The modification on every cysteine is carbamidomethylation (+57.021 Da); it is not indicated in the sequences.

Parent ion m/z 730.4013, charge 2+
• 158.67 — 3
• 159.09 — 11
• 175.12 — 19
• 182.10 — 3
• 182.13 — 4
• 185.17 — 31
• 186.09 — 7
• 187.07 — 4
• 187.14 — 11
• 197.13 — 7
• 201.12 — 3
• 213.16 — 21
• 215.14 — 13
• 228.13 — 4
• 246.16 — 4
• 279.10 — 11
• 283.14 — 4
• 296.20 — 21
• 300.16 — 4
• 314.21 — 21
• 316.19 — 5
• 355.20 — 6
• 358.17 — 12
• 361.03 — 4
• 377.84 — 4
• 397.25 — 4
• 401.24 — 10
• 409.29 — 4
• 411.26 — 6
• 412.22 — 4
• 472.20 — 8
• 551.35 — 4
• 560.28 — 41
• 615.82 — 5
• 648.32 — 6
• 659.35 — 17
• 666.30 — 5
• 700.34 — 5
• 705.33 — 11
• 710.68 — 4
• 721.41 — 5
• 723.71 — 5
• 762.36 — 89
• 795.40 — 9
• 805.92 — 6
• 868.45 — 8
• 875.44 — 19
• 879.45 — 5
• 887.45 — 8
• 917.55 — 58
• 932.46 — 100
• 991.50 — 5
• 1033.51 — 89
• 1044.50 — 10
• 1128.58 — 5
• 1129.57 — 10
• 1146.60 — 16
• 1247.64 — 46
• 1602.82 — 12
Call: LVTLTGLGGECLAR (0.99)
Elemental formula: C62H110N18O20S; Theoretical neutral mass: 1458.7864 Da; Mass error: +1.1 ppm; Matched intensity: 64%; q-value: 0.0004; Precursor neutral mass: 1458.788 Da; Stretches of unproven order: L1-V2, G9-L12
Fragment assignments: 175.12 (y1) | 185.17 (a2) | 187.07 (int GE) | 187.14 (int TL-CO) | 197.13 (int TL-H2O) | 201.12 (int VT) | 213.16 (b2) | 215.14 (int TL) | 228.13 (int GLG) | 246.16 (y2) | 296.20 (b3-H2O) | 314.21 (b3) | 316.19 (int TLT) | 409.29 (b4-H2O) | 615.82 (y12-NH3²⁺) | 705.33 (y6) | 721.41 (precursor-H2O²⁺) | 762.36 (y7) | 875.44 (y8) | 932.46 (y9) | 1033.51 (y10) | 1128.58 (y11-H2O) | 1129.57 (y11-NH3) | 1146.60 (y11) | 1247.64 (y12)

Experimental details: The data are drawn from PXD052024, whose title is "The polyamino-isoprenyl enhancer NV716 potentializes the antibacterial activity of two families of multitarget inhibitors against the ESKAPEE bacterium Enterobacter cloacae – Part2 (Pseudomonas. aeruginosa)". The sample comes from Pseudomonas aeruginosa BWHPSA046. Sample details: strain: PAO1; material: total cell lysate; extract: streptavidin enrichment of desthiobiotin-clicked proteins. enzyme=trypsin. Source instrument: Q Exactive Plus. Note that fragments of known charge are reported as if singly charged.